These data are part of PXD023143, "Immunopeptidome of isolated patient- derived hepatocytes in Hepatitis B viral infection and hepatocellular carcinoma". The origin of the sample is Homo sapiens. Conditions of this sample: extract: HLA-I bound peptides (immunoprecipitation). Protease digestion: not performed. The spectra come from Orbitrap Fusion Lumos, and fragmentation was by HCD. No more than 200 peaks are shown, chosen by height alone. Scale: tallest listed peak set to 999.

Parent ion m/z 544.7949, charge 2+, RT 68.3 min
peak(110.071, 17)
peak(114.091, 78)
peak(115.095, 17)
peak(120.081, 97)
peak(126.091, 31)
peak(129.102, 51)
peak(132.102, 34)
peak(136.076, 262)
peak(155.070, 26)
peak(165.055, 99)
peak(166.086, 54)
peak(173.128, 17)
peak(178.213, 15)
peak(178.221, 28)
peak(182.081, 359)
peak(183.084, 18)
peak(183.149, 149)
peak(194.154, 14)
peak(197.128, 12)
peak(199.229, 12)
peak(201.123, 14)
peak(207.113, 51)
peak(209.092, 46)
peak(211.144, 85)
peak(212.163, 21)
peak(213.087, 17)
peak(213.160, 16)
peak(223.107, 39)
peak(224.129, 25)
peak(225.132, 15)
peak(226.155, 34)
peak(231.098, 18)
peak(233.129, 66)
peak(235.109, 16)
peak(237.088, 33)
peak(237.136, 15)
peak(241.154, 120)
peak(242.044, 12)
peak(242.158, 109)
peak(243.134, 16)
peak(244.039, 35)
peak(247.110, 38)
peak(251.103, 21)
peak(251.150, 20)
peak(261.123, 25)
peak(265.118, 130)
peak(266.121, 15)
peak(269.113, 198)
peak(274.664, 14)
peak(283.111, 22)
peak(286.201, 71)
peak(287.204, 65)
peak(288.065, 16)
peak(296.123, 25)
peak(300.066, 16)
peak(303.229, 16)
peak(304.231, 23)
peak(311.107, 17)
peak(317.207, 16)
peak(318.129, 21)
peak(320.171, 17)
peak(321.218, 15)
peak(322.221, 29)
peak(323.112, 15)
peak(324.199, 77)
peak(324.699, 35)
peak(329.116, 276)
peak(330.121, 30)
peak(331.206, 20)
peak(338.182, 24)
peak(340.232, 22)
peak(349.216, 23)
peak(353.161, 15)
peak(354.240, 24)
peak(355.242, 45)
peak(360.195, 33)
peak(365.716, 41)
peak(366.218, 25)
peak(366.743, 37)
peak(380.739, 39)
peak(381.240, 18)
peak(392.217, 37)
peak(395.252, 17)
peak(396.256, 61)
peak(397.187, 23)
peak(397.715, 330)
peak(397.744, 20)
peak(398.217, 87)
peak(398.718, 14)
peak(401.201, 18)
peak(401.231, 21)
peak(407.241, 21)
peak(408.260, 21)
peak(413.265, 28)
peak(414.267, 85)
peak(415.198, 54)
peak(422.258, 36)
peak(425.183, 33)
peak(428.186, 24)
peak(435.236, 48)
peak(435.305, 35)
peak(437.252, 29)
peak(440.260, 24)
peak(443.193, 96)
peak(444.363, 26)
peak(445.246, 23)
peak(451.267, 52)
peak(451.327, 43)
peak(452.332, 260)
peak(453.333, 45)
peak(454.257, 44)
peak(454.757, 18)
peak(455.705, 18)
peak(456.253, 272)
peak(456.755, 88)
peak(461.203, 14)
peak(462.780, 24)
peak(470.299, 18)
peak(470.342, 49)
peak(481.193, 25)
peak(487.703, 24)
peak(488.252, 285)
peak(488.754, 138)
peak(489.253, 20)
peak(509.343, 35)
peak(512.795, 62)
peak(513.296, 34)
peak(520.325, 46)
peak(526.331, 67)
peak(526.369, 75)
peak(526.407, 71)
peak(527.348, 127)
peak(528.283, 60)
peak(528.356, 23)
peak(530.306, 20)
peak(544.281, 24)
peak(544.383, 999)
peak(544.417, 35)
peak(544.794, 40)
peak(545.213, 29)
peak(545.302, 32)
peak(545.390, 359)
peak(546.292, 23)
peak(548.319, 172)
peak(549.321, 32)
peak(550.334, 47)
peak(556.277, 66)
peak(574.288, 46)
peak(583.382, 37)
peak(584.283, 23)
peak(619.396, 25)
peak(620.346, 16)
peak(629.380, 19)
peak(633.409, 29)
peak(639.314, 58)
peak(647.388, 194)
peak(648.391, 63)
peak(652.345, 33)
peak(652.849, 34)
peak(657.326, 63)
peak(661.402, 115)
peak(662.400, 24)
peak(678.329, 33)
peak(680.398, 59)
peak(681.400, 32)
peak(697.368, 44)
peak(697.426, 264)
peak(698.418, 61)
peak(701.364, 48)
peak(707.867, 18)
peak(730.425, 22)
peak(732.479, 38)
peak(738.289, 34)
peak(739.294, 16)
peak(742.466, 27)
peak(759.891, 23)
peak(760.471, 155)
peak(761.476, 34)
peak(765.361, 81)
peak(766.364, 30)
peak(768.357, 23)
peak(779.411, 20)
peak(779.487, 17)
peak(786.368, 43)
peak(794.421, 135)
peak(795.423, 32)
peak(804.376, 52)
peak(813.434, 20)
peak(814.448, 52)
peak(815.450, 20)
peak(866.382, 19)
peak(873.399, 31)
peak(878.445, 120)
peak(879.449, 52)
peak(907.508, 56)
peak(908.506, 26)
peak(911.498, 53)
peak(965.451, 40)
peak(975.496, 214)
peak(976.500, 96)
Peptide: LPLSHLVM[+15.9949]Y
Estimated confidence: 0.99
Alternatives: none
Chemical formula: C51H81N11O13S
Bond coverage: 8 of 8
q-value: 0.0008
Protein: E3 ubiquitin-protein ligase RNF213 (RNF213, Q63HN8)
Residues: 765-773
Species: Homo sapiens
Neutral mass: 1087.575 Da
Stretches of unproven order: none
Interpreted peaks: 182.081 (y1), 488.252 (y8^2), 329.116 (y2), 456.253 (y8-64^2), 136.076 (immonium Y), 975.496 (y8), 647.388 (internal PLSHLV), 548.319 (b5), 760.471 (b7), 183.149 (a2), 488.754 (y8^2+i), 265.118 (y2-64), 878.445 (y7), 661.402 (b6), 976.500 (y8+i), 456.755 (y8-64^2+i), 211.144 (b2), 765.361 (y6), 648.391 (internal PLSHLV+i), 512.795 (p-64^2), 907.508 (b8), 911.498 (y8-64), 451.267 (internal LSHL), 879.449 (y7+i), 814.448 (y7-64), 435.236 (internal PLSH), 701.364 (y6-64), 520.325 (a5), 454.257 (b8^2), 544.794 (p^2), 380.739 (b7^2), 732.479 (a7), 761.476 (b7+i), 513.296 (p-64^2+i), 360.195 (internal LVM[+15.9949]), 678.329 (y5), 549.321 (b5+i), 330.121 (y2+i), 766.364 (y6+i), 633.409 (a6), 437.252 (internal SHLV), 742.466 (b7-18), 908.506 (b8+i), 662.400 (b6+i), 338.182 (internal LSH), 428.186 (y3), 530.306 (b5-18), 489.253 (y8^2+2i), 815.450 (y7-64+i), 331.206 (b6^2), 381.240 (b7^2+i), 183.084 (y1+i), 454.757 (b8^2+i), 320.171 (internal LSH-18), 311.107 (y2-18), 110.071 (immonium H), 266.121 (y2-64+i), 274.664 (b5^2)